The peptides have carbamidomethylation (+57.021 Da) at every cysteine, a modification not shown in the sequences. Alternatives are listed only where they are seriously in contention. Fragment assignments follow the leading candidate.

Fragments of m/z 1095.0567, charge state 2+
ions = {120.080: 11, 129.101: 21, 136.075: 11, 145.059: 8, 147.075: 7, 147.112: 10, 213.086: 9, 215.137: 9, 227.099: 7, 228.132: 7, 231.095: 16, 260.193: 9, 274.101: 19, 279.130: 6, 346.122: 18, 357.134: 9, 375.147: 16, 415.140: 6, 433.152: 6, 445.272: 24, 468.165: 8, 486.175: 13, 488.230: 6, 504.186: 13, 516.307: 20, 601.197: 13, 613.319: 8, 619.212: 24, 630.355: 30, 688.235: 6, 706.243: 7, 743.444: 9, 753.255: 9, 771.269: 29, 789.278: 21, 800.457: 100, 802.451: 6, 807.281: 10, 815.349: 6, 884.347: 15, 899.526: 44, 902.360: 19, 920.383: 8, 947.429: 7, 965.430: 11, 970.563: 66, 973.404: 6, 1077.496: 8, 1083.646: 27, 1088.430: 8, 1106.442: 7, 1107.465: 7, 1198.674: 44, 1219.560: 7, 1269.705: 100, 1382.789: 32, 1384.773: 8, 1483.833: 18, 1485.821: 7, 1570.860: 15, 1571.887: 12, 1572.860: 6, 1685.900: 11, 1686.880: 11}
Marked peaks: 129.101 is y1-H2O; 145.059 is b2; 147.112 is y1; 213.086 is internal ET-H2O; 215.137 is internal TI; 228.132 is internal LN; 231.095 is internal ET; 260.193 is y2; 274.101 is b3; 346.122 is internal TED; 357.134 is b4-H2O; 375.147 is b4; 433.152 is internal TEDS; 445.272 is y4; 486.175 is b5-H2O; 504.186 is b5; 516.307 is y5; 601.197 is b6-H2O; 613.319 is y6-NH3; 619.212 is b6; 630.355 is y6; 688.235 is b7-H2O; 706.243 is b7; 743.444 is y7; 789.278 is b8-H2O; 800.457 is y8; 807.281 is b8; 899.526 is y9; 902.360 is b9-H2O; 920.383 is b9; 970.563 is y10; 973.404 is b10-H2O; 1083.646 is y11; 1088.430 is b11-H2O; 1106.442 is b11; 1198.674 is y12; 1269.705 is y13; 1382.789 is y14; 1483.833 is y15; 1570.860 is y16; 1685.900 is y17
Proposed sequence: SGETEDSTIADIAVGLNAGQIK
Confidence: very high
Monoisotopic mass: 2188.0859 Da
Precursor error: +5.9 ppm
Bonds covered: 19 of 21
Order not fixed by the main ion series: S1-G2, G19-Q20

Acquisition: Cleavage enzyme: trypsin. Fragment spectra were generated by HCD and measured on Orbitrap Exploris 480.